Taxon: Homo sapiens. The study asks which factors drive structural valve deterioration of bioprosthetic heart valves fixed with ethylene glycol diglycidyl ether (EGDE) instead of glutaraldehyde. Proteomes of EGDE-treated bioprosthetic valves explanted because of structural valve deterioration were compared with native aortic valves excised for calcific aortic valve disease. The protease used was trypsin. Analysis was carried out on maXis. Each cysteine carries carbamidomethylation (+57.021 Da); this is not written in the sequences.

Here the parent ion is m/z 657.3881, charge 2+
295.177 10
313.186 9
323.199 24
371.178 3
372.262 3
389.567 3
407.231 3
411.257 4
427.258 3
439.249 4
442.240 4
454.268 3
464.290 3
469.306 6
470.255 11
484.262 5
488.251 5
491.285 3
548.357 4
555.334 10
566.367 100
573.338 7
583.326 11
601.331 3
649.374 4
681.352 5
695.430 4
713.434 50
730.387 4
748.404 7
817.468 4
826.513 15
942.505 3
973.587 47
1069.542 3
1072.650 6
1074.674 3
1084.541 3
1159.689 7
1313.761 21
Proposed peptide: GPSVFLFPPKPK
ID confidence: tentative, 50%
Competing matches: GPSVFIFPPKPK [tentative, 50%]
The I/L forms fit the peaks equally well.
Identified fragments (top candidate):
| m/z | ion |
|---|---|
| 372.262 | y(3) |
| 469.306 | y(4) |
| 488.251 | b(5) |
| 566.367 | y(5) |
| 573.338 | a(6) |
| 583.326 | b(6)-H2O |
| 601.331 | b(6) |
| 713.434 | y(6) |
| 730.387 | b(7)-H2O |
| 748.404 | b(7) |
| 826.513 | y(7) |
| 942.505 | b(9) |
| 973.587 | y(8) |
| 1072.650 | y(9) |
| 1159.689 | y(10) |
| 1313.761 | parent |